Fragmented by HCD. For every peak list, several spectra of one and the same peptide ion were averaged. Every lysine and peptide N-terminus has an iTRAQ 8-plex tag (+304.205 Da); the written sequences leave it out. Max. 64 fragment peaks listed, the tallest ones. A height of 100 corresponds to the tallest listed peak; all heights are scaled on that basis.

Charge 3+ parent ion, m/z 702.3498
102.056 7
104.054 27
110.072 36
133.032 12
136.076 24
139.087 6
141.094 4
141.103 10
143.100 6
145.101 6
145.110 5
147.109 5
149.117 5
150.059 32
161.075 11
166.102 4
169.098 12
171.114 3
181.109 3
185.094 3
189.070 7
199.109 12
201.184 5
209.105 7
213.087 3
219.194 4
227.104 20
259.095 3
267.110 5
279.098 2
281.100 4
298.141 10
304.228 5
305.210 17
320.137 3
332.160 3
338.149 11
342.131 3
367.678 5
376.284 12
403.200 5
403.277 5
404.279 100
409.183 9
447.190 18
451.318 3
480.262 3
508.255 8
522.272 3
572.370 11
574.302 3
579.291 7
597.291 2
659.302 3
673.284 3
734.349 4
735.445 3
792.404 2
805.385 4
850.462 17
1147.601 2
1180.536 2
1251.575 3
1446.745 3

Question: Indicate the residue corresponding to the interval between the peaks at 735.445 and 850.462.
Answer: The residue matching the gap of 115.017 is aspartate (D), residue mass 115.027.

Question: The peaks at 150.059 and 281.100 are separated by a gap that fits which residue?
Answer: The interval measures 131.041 and matches methionine (M), residue mass 131.040.

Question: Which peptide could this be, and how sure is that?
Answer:
1. VPAYDPEAVAEHAIGMM 99%

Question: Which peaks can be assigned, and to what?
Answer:
m/z 150.059: y1
m/z 281.100: y2
m/z 659.302: y6
m/z 404.279: b1
m/z 572.370: b3
m/z 735.445: b4
m/z 850.462: b5
m/z 1147.601: b8
m/z 1446.745: b11
m/z 792.404: b12^2
m/z 376.284: a1
m/z 141.103: int PA-28
m/z 161.075: int GM-28
m/z 169.098: int PA
m/z 171.114: int AV
m/z 181.109: int HA-28
m/z 185.094: int DP-28
m/z 189.070: int GM
m/z 199.109: int PE-28
m/z 209.105: int HA
m/z 213.087: int DP
m/z 227.104: int PE
m/z 267.110: int EH
m/z 279.098: int YD
m/z 298.141: int PEA
m/z 320.137: int AEH-18
m/z 332.160: int PAY
m/z 338.149: int AEH
m/z 342.131: int DPE
m/z 409.183: int AEHA
m/z 447.190: int PAYD
m/z 597.291: int PEAVAE
m/z 673.284: int PAYDPE
m/z 102.056: imm. E
m/z 104.054: imm. M
m/z 110.072: imm. H
m/z 136.076: imm. Y
m/z 305.210: whole tag

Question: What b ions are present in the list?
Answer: b1, b3, b4, b5, b8, b11 and b12.

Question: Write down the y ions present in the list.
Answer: y1, y2 and y6.

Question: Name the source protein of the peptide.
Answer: D-lactate dehydrogenase (ldhA, P52643), residues 97 to 113.